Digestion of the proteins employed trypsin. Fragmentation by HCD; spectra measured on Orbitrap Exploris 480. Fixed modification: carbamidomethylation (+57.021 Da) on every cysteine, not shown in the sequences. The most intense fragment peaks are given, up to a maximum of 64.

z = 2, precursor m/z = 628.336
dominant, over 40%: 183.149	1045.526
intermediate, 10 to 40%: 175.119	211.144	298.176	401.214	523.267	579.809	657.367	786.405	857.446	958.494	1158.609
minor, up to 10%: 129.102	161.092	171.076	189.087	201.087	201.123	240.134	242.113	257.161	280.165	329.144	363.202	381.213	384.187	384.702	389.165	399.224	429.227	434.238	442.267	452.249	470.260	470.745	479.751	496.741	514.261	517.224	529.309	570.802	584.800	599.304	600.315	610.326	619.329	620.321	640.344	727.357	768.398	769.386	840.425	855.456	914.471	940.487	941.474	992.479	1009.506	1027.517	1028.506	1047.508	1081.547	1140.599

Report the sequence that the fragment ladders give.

Neutral mass 1254.657 Da (precursor m/z 628.336, 2+).

Reading the y ions from the C-terminus, with water plus a proton (19.018) as the start:
y1 175.119: +156.101 = R
y3 401.214: +226.095 = a gap that may be E + P (this step gives no order)
y4 529.309: +128.095 = K
y5 657.367: +128.058 = Q
y6 786.405: +129.038 = E
y7 857.446: +71.041 = A
y8 958.494: +101.048 = T
y9 1045.526: +87.032 = S
y10 1158.609: +113.083 = L/I
From the last y ion to the intact peptide (MH+): 97.06 = P

b series from the N-terminal end, starting value H+ (1.007):
b2 211.144: +210.137 = a gap that may be L/I + P (this step gives no order)
b3 298.176: +87.032 = S
b4 399.224: +101.048 = T
b5 470.260: +71.036 = A
b6 599.304: +129.044 = E
b7 727.357: +128.053 = Q
b8 855.456: +128.099 = K
b10 1081.547: +226.091 = a gap that may be E + P (this step gives no order)
Beyond the last b ion, up to the whole peptide (MH+, less water): 156.11 = R

Sequence with mass gaps: PLSTAEQK<226.091>R. L is written for L/I.

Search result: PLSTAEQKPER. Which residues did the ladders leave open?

PE accounts for the 226.091 gap (calc. 226.095).
Its calculated mass is 1254.657 Da, and the precursor gives 1254.657.

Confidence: 0.99
Peak labels: int. ST-CO (161.09), int. ST-H2O (171.08), y1 (175.12), a2 (183.15), int. ST (189.09), int. AE (201.09), int. LS (201.12), b2 (211.14), int. QK (257.16), b3-H2O (280.17), b3 (298.18), int. AEQ (329.14), b4-H2O (381.21), y3-NH3 (384.19), y6-H2O^2 (384.70), int. STAE (389.17), b4 (399.22), y3 (401.21), y7^2 (429.23), a5 (442.27), b5-H2O (452.25), b5 (470.26), y8-H2O^2 (470.75), y8^2 (479.75), y9-H2O^2 (514.26), y9^2 (523.27), y4 (529.31), y10-H2O^2 (570.80), y10^2 (579.81), b6 (599.30), parent-H2O^2 (619.33), y5-NH3 (640.34), y5 (657.37), b7 (727.36), y6-H2O (768.40), y6-NH3 (769.39), y6 (786.41), y7-NH3 (840.43), b8 (855.46), y7 (857.45), y8-H2O (940.49), y8-NH3 (941.47), y8 (958.49), y9-H2O (1027.52), y9-NH3 (1028.51), y9 (1045.53), b10 (1081.55), y10-H2O (1140.60), y10 (1158.61)